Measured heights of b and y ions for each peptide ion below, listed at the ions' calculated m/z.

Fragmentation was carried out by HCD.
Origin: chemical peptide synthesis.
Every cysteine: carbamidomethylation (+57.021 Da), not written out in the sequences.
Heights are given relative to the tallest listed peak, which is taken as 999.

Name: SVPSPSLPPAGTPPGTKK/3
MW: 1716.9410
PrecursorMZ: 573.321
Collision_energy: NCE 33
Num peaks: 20
147.113 80 y1+
187.108 170 b2+
265.668 10 y5++
275.208 20 y2+
314.195 310 y6++
364.719 20 y7++
371.193 300 b4+
433.277 20 y4+
477.274 100 y10++
525.801 999 y11++
530.330 200 y5+
627.382 769 y6+
674.385 260 y14++
717.901 50 y15++
766.428 60 y16++
785.452 220 y8+
856.489 160 y9+
953.541 350 y10+
1050.594 699 y11+
1250.710 20 y13+

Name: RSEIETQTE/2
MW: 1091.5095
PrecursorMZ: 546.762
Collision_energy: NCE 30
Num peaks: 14
148.060 480 y1+
249.108 849 y2+
308.158 30 b5++
358.682 100 b6++
373.183 100 b3+
377.167 20 y3+
422.712 30 b7++
473.235 200 b8++
478.214 20 y4+
486.267 220 b4+
615.310 709 b5+
716.357 400 b6+
844.416 999 b7+
945.464 210 b8+

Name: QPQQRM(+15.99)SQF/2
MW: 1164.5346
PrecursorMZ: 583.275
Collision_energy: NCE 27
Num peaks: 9
166.086 999 y1+
294.145 400 y2+
354.177 599 b3+
436.706 999 b7++
500.735 599 b8++
519.245 799 y8++
684.313 999 y5+
812.372 799 y6+
940.431 599 y7+

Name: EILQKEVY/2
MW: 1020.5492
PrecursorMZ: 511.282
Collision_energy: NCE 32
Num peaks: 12
182.081 999 y1+
243.134 270 b2+
281.150 100 y2+
356.218 40 b3+
390.219 70 y6++
484.277 40 b4+
538.287 410 y4+
612.372 40 b5+
666.346 190 y5+
741.414 220 b6+
779.430 240 y6+
840.483 90 b7+

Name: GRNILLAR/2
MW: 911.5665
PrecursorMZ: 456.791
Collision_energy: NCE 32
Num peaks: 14
175.119 999 y1+
214.130 190 b2+
246.156 200 y2+
277.674 90 b5++
328.173 140 b3+
334.216 180 b6++
359.240 340 y3+
428.280 70 y7++
441.257 180 b4+
472.324 729 y4+
554.341 609 b5+
585.408 340 y5+
699.451 909 y6+
738.462 420 b7+

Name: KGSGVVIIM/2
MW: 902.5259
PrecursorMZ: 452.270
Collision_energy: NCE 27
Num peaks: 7
150.058 400 y1+
263.142 290 y2+
321.203 30 b7++
429.246 70 b5+
528.314 300 b6+
641.398 999 b7+
754.482 380 b8+

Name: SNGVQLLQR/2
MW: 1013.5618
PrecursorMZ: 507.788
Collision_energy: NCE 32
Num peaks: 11
175.119 140 y1+
202.082 260 b2+
259.104 370 b3+
303.178 160 y2+
329.206 20 y5++
358.172 40 b4+
416.262 260 y3+
529.346 390 y4+
657.404 999 y5+
756.473 140 y6+
813.494 490 y7+

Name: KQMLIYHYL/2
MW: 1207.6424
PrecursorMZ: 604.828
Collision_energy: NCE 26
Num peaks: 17
132.102 50 y1+
257.161 90 b2+
295.165 450 y2+
388.201 70 b3+
432.224 370 y3+
457.749 999 b7++
501.285 90 b4+
539.281 789 b8++
540.781 60 y8++
595.287 420 y4+
614.369 230 b5+
708.372 250 y5+
777.433 480 b6+
821.456 300 y6+
914.492 699 b7+
952.496 669 y7+
1080.555 400 y8+

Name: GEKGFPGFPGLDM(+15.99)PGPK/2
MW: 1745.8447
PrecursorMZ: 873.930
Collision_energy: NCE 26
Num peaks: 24
187.071 10 b2+
244.166 10 y2+
301.187 10 y3+
315.166 50 b3+
372.188 110 b4+
398.240 110 y4+
519.256 899 b5+
545.275 150 y5+
614.805 70 y12++
616.309 50 b6+
660.302 10 y6+
673.330 30 b7+
688.339 50 y13++
780.898 230 y15++
820.399 340 b8+
845.419 10 y16++
927.460 519 y9+
1074.529 40 y10+
1131.550 60 y11+
1202.584 90 b12+
1228.603 999 y12+
1349.620 40 b13+
1375.672 40 y13+
1432.693 120 y14+

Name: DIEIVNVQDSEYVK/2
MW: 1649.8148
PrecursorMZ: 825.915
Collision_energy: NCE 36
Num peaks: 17
147.113 90 y1+
229.118 799 b2+
246.181 90 y2+
358.161 999 b3+
409.245 160 y3+
471.245 170 b4+
538.287 70 y4+
570.313 20 b5+
625.319 230 y5+
740.346 130 y6+
783.425 20 b7+
868.405 190 y7+
967.473 110 y8+
1081.516 260 y9+
1180.584 200 y10+
1293.668 40 y11+
1422.711 20 y12+

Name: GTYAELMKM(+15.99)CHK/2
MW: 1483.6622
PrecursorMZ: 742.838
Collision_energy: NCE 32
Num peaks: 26
147.113 500 y1+
159.076 166 b2+
284.172 583 y2+
322.140 999 b3+
393.177 624 b4+
425.690 83 y6++
444.202 666 y3+
482.232 125 y7++
522.219 500 b5+
546.754 208 y8++
582.272 541 y9++
591.238 500 y4+
635.304 250 b6+
663.804 583 y10++
669.786 166 b11++
714.328 83 y11++
719.333 500 y5+
766.344 83 b7+
850.373 999 y6+
963.457 833 y7+
1041.474 83 b9+
1092.500 624 y8+
1163.537 458 y9+
1201.505 125 b10+
1326.600 83 y10+
1338.564 83 b11+

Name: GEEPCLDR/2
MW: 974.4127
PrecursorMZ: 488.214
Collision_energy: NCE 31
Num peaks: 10
175.119 110 y1+
187.071 450 b2+
282.134 50 y4++
290.146 120 y2+
316.114 50 b3+
330.660 549 y5++
403.230 110 y3+
563.261 160 y4+
660.313 999 y5+
789.356 200 y6+

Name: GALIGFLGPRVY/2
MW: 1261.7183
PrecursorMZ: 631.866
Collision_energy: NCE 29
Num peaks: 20
129.066 20 b2+
182.081 20 y1+
242.150 779 b3+
281.150 20 y2+
355.234 120 b4+
412.255 60 b5+
426.242 10 y7++
511.295 60 y9++
534.303 210 y4+
559.324 160 b6+
567.837 30 y10++
591.325 709 y5+
672.408 50 b7+
704.409 310 y6+
729.429 20 b8+
851.477 200 y7+
908.499 999 y8+
982.583 20 b10+
1021.583 180 y9+
1134.667 10 y10+